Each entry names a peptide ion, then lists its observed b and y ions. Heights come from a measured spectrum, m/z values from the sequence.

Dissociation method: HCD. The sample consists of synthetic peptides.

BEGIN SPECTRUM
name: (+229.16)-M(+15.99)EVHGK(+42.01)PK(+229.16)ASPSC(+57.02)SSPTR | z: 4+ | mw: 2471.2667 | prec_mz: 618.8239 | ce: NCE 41
Mass, Relative intensity, assignment
175.119, 14, y1
356.190, 7, b7(3+)
371.691, 5, b4(2+)
373.219, 7, y3
377.206, 4, b1
460.251, 5, y4
485.255, 6, b6(2+)
506.248, 16, b2
547.283, 9, y5
605.317, 16, b3
623.326, 5, y15(3+)
703.867, 5, y11(2+)
707.314, 8, y6
752.393, 100, y12(2+)
794.346, 10, y7
837.446, 8, y13(2+)
865.956, 16, y14(2+)
891.399, 19, y8
978.431, 9, y9
1049.468, 10, y10
END SPECTRUM

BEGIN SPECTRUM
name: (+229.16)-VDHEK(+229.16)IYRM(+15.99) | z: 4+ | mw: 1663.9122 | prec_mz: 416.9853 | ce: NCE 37
Mass, Relative intensity, assignment
166.053, 3, y1
291.166, 17, b3(2+)
329.239, 10, b1
355.687, 10, b4(2+)
356.547, 11, b5(3+)
394.241, 3, b6(3+)
444.266, 100, b2
478.283, 4, y5(2+)
485.218, 4, y3
534.316, 18, b5(2+)
542.805, 3, y6(2+)
581.324, 15, b3
590.858, 2, b6(2+)
598.302, 3, y4
611.334, 1, y7(2+)
710.367, 1, b4
END SPECTRUM

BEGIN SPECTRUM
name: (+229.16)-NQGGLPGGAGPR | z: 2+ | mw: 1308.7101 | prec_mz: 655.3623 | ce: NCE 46
Mass, Relative intensity, assignment
175.119, 48, y1
272.172, 17, y2
329.193, 13, y3
344.213, 70, b1
400.230, 6, y4
457.252, 6, y5
472.272, 30, b2
514.273, 10, y6
529.293, 51, b3
586.315, 100, b4
611.326, 24, y7
END SPECTRUM

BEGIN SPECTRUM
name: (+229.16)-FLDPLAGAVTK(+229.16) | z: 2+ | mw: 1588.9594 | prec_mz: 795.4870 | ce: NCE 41
Mass, Relative intensity, assignment
376.276, 17, y1
377.239, 39, b1
477.323, 25, y2
490.323, 19, b2
576.392, 12, y3
605.350, 100, b3
607.371, 2, y10(2+)
647.429, 7, y4
702.402, 7, b4
704.450, 21, y5
775.488, 16, y6
815.486, 8, b5
886.524, 5, b6
888.572, 5, y7
943.545, 6, b7
985.624, 34, y8
1014.582, 7, b8
1100.651, 2, y9
1113.651, 2, b9
END SPECTRUM

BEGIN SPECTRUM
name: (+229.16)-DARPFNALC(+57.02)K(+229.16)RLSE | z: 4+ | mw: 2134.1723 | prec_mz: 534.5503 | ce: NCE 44
Mass, Relative intensity, assignment
148.060, 15, y1
235.092, 13, y2
286.671, 24, b3(2+)
345.197, 100, b1
408.732, 9, b5(2+)
416.234, 27, b2
465.753, 35, b6(2+)
501.272, 29, b7(2+)
504.278, 5, y4
511.287, 7, y6(2+)
544.641, 8, b10(3+)
557.814, 13, b8(2+)
567.829, 9, y7(2+)
572.335, 4, b3
573.989, 5, y12(3+)
597.668, 28, y13(3+)
603.347, 9, y8(2+)
637.829, 3, b9(2+)
660.369, 35, y9(2+)
733.903, 10, y10(2+)
782.429, 20, y11(2+)
816.457, 5, b5
END SPECTRUM

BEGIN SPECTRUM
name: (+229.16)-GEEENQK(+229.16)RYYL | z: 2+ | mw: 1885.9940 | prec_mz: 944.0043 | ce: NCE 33
Mass, Relative intensity, assignment
287.192, 10, b1
416.234, 29, b2
545.277, 29, b3
607.348, 34, y7(2+)
614.330, 14, y4
671.869, 42, y8(2+)
674.319, 28, b4
715.394, 78, b8(2+)
736.391, 38, y9(2+)
796.925, 41, b9(2+)
878.457, 100, b10(2+)
916.421, 13, b6
1099.646, 10, y6
1213.689, 24, y7
1273.679, 10, b7
END SPECTRUM

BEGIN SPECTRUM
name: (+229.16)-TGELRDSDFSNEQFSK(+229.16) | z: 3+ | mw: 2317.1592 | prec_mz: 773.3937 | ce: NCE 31
Mass, Relative intensity, assignment
331.218, 6, b1
369.721, 1, y4(2+)
376.276, 13, y1
388.239, 1, b2
393.737, 5, b5(2+)
451.251, 25, b6(2+)
463.308, 31, y2
494.767, 3, b7(2+)
517.282, 23, b3
534.780, 1, y7(2+)
552.280, 100, b8(2+)
610.376, 32, y3
625.814, 5, b9(2+)
630.366, 3, b4
669.330, 5, b10(2+)
726.352, 11, b11(2+)
738.435, 20, y4
790.873, 25, b12(2+)
844.908, 1, y12(2+)
854.902, 24, b13(2+)
867.477, 7, y5
901.450, 28, y13(2+)
928.437, 11, b14(2+)
965.971, 1, y14(2+)
971.953, 5, b15(2+)
994.482, 7, y15(2+)
1068.552, 5, y7
1103.553, 4, b8
1215.621, 26, y8
1250.621, 1, b9
1337.653, 1, b10
1417.680, 6, y10
1451.696, 1, b11
1532.707, 2, y11
1580.739, 2, b12
END SPECTRUM

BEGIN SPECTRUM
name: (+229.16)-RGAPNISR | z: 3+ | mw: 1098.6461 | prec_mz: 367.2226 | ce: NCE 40
Mass, Relative intensity, assignment
175.119, 100, y1
193.639, 17, b1(2+)
222.150, 12, b2(2+)
257.669, 10, b3(2+)
262.151, 29, y2
306.195, 10, b4(2+)
363.216, 49, b5(2+)
375.235, 16, y3
489.278, 25, y4
586.331, 17, y5
611.383, 5, b4
714.389, 7, y7
725.426, 12, b5
END SPECTRUM

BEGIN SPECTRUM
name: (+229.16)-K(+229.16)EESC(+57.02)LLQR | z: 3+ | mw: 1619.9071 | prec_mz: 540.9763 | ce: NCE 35
Mass, Relative intensity, assignment
175.119, 60, y1
294.218, 8, b1(2+)
303.178, 6, y2
358.739, 20, b2(2+)
416.262, 7, y3
423.260, 18, b3(2+)
466.776, 17, b4(2+)
529.346, 7, y4
546.792, 100, b5(2+)
603.334, 75, b6(2+)
659.876, 39, b7(2+)
689.376, 7, y5
723.905, 27, b8(2+)
776.408, 17, y6
905.451, 8, y7
1034.494, 6, y8
1205.660, 2, b6
END SPECTRUM

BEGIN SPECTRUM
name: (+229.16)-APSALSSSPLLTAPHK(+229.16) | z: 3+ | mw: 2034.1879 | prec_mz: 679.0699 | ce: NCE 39
Mass, Relative intensity, assignment
257.171, 31, y2(2+)
301.207, 16, b1
305.697, 35, y3(2+)
341.216, 5, y4(2+)
376.276, 57, y1
391.740, 5, y5(2+)
485.292, 4, b3
513.335, 29, y2
553.350, 3, y8(2+)
556.329, 33, b4
610.387, 100, y3
669.413, 27, b5
681.424, 18, y4
756.445, 15, b6
782.472, 23, y5
843.477, 13, b7
895.556, 8, y6
930.509, 37, b8
1008.640, 3, y7
1140.646, 11, b10
1253.730, 2, b11
END SPECTRUM